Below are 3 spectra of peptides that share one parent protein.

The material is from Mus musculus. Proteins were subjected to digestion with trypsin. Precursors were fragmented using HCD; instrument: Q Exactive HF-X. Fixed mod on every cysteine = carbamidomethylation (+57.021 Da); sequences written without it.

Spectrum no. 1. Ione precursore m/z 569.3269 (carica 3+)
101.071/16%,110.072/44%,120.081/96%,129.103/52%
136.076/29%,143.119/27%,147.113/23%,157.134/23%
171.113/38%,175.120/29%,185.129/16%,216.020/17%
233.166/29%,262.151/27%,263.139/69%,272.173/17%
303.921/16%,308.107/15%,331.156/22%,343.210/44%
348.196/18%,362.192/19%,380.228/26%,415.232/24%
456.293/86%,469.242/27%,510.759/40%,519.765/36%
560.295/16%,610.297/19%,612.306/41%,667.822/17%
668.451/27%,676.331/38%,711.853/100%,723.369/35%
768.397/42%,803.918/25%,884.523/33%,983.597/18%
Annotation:
101.071 Imm-Q
110.072 Imm-H
175.120 y(1)
272.173 y(2)
343.210 y(3)
362.192 b(6)(2+)
456.293 y(4)
469.242 b(8)(2+)
510.759 b(9)-H2O(2+)
519.765 b(9)(2+)
560.295 b(10)-H2O(2+)
610.297 b(5)
668.451 y(6)
884.523 y(8)
983.597 y(9)
Peptide call: KQDHTIVDTVLLAPR
Est. probability: 99%

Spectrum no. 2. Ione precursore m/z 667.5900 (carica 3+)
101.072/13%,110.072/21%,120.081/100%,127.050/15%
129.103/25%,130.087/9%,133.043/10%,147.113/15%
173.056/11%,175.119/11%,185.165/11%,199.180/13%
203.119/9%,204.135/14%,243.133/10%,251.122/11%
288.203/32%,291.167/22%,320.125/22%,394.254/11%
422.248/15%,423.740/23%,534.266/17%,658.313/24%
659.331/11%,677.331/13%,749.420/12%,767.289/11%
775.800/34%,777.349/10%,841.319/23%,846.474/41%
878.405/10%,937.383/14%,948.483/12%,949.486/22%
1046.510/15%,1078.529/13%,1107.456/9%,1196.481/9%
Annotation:
110.072 Imm-H
120.081 Imm-F
129.103 y(1)-H2O
130.087 y(1)-NH3
133.043 Imm-C(cam)
147.113 y(1)
173.056 b(2)
204.135 y(2)
291.167 y(3)
320.125 b(3)
534.266 y(5)
767.289 y(13)-NH3(2+)
775.800 y(13)(2+)
777.349 y(7)
841.319 y(14)(2+)
937.383 y(8)
1196.481 y(10)
Peptide call: GDFMCGHCVCNEGWSGK
Est. probability: 99%

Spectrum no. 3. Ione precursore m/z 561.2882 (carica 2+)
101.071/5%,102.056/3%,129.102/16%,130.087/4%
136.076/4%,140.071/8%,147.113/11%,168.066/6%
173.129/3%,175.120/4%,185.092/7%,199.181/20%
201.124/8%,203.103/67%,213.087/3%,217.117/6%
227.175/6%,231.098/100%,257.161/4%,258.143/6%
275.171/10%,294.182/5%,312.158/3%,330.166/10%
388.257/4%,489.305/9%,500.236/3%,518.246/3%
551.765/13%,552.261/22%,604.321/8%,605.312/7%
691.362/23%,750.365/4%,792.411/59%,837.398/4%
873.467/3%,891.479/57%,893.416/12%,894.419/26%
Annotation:
101.071 Imm-Q
102.056 Imm-E
129.102 y(1)-H2O
130.087 y(1)-NH3
147.113 y(1)
173.129 internal-VT-CO
201.124 internal-VT
203.103 a(2)
213.087 b(2)-H2O
231.098 b(2)
257.161 y(2)-H2O
258.143 y(2)-NH3
275.171 y(2)
312.158 b(3)-H2O
330.166 b(3)
388.257 y(3)
489.305 y(4)
500.236 b(5)-H2O
518.246 b(5)
691.362 y(6)
792.411 y(7)
873.467 y(8)-H2O
891.479 y(8)
Peptide call: TEVTSDTLQK
Est. probability: 99%

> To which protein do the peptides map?
Integrin beta-4 (Itgb4, A2A863).